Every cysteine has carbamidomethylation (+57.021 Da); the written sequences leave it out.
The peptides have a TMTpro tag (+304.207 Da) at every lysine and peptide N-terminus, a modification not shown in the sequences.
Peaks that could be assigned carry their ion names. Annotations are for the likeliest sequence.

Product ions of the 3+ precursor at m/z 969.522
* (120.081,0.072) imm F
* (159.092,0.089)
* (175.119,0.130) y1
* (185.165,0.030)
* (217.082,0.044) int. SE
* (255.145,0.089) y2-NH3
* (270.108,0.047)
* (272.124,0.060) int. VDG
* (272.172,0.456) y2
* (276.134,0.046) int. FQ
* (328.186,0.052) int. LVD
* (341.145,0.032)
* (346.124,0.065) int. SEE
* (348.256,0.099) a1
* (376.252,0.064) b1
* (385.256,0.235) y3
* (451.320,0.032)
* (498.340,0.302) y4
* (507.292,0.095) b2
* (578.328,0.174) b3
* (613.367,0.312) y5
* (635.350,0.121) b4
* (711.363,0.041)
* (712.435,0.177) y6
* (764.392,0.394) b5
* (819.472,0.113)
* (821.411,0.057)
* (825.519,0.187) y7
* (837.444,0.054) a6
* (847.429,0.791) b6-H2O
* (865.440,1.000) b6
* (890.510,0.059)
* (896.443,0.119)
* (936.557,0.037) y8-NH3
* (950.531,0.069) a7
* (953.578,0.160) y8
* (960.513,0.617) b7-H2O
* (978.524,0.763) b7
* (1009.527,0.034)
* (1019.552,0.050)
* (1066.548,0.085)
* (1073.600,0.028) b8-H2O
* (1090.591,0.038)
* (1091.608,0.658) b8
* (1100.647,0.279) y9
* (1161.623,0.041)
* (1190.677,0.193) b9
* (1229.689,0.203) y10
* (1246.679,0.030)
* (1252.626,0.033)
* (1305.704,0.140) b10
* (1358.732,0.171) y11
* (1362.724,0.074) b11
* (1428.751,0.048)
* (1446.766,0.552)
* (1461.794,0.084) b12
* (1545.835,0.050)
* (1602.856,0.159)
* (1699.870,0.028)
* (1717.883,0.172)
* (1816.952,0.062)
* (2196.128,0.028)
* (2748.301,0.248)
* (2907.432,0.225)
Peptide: AMAGETILVDGVSEEFQLVDLLPR
Estimated probability: 99%
Modifications: only the fixed ones
Formula: C123[13C]7H213N29[15N]2O41S
Calculated mass: 2905.5432 Da
Share of listed intensity explained: 77%
Bonds covered: 23 of 23
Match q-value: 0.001
Observed mass: 2905.544 Da

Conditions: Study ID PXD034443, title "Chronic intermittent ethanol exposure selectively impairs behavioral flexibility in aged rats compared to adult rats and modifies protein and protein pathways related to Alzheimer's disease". The specimen is from Rattus norvegicus. Experimental condition: material: hippocampus; time: aged (70 weeks old at start); tmt mix: ethanol gavage and water gavage rats; fraction: 24. Digested with trypsin. Measured on Q Exactive HF.